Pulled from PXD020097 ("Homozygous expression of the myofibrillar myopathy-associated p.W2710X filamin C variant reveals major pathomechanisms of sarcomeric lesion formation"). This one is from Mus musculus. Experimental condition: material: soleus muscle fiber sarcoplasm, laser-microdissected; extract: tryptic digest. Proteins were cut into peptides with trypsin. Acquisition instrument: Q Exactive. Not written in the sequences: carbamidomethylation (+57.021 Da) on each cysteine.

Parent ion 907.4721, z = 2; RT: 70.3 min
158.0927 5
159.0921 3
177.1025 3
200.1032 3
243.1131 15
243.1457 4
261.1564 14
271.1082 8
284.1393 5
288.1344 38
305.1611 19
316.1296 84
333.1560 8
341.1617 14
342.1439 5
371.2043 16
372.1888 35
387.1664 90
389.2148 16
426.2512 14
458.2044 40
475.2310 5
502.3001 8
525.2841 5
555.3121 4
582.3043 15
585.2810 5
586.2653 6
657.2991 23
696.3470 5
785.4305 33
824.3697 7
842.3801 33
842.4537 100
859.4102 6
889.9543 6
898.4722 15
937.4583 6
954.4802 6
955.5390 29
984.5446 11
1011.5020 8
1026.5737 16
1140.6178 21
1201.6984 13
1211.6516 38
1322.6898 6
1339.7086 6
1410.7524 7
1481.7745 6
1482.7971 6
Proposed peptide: no peptide assigned